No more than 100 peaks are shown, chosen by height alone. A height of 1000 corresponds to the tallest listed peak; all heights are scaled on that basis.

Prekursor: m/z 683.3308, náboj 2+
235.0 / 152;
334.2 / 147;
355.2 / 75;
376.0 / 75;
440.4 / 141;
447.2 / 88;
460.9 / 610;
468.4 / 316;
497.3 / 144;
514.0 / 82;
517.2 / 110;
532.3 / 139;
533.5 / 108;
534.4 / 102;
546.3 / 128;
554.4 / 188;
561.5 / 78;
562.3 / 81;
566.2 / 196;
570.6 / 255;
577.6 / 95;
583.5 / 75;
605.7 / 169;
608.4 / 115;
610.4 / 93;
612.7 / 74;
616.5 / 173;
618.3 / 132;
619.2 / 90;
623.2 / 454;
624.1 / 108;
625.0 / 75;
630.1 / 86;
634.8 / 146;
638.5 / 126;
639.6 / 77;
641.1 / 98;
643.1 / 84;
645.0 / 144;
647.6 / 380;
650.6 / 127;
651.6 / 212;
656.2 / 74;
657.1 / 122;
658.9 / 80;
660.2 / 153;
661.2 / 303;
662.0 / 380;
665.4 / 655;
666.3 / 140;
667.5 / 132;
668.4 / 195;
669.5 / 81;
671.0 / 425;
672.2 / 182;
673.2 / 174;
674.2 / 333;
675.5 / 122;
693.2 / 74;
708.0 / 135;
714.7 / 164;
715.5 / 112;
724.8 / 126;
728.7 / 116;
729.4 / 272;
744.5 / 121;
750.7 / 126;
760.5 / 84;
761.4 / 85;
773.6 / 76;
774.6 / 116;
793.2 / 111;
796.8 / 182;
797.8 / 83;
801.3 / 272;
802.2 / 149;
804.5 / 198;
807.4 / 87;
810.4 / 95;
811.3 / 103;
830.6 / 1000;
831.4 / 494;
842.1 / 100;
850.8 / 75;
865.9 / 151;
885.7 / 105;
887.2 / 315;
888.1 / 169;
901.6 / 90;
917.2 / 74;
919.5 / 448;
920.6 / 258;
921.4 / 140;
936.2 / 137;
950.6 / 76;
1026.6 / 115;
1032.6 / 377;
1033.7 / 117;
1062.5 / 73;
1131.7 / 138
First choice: SFVLDEEELER [fairly confident]
PTMs: none; Precursor mass error: +0.8 ppm; Intensity explained: 15%; Bond coverage: 7 of 10; Peptide ends: one end was not made by the enzyme; Residues whose order the peaks leave open: S1-F2, E8-L9, E10-R11
Fragment annotation: 546.3 y4 | 675.5 y5 | 804.5 y6 | 919.5 y7 | 1032.6 y8 | 1131.7 y9 | 235.0 b2 | 334.2 b3 | 447.2 b4 | 562.3 b5 | 1062.5 b9 | 674.2 precursor-H2O^2 | 920.6 y7 iso1 | 1033.7 y8 iso1

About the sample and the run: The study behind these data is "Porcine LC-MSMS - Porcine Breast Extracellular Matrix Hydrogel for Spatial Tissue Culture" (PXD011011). Species: Sus scrofa domesticus. Proteomic characterisation of the extracellular matrix extracted from decellularised porcine breast fatty tissue, used to make hydrogels and porous scaffolds for spatial culture of human breast cells. Decellularisation with detergents (conventional method versus a modified method) was followed by protein extraction with a urea/thiourea gradient and LC-MS/MS identification. Sample conditions: material: decellularized breast fatty tissue extracellular matrix. Proteolytic enzyme: trypsin. MS instrument: LTQ Orbitrap Elite. Fragment tolerance: 0.5 m/z.